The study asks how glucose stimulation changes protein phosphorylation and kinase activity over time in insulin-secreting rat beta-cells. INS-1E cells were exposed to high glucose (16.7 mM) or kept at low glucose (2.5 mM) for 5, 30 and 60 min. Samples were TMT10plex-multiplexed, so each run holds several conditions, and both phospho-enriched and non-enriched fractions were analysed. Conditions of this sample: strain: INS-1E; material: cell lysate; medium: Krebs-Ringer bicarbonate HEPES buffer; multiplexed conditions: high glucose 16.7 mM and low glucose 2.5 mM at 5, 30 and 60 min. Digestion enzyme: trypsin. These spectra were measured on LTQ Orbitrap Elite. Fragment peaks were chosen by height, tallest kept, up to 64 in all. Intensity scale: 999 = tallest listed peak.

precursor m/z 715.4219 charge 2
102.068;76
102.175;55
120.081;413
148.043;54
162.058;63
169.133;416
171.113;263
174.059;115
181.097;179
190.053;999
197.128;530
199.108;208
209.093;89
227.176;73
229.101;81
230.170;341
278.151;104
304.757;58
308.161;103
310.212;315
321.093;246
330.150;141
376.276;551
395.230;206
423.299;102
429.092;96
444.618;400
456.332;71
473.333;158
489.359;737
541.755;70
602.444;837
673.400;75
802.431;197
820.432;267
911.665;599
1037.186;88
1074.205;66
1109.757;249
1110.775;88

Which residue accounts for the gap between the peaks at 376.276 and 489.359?
Gap of 113.083 observed, consistent with residue mass 113.084 for leucine or isoleucine (L/I).

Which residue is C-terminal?
The residue is lysine (K).

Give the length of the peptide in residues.
It has 10 residues.

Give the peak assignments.
190.053: b1 | 602.444: y3 | 489.359: y2 | 376.276: y1 | 197.128: internal PV | 169.133: internal PV-28 | 230.170: cleaved tag | 310.212: internal PVI | 171.113: internal PT-28 | 1109.757: y8 | 321.093: b2 | 199.108: internal PT | 395.230: internal PTPV | 181.097: internal PT-18 | 330.150: internal MPT | 423.299: internal PVIL | 229.101: internal MP | 227.176: internal IL | 456.332: y6^2+ | 162.058: a1

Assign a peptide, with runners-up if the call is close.
(ac)-M(ox)MPTPVILLK(tmt) [probable]; (ac)-MM(ox)PTPVILLK(tmt) [unlikely]

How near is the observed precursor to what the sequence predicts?
The m/z should be 715.4216 in theory, so the error is +0.4 ppm.

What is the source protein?
T-complex protein 1 subunit eta (Cct7, A0A8I6AR12), residues 1 to 10; it is shared, with other genes numbering 1.

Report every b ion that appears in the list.
b1 and b2.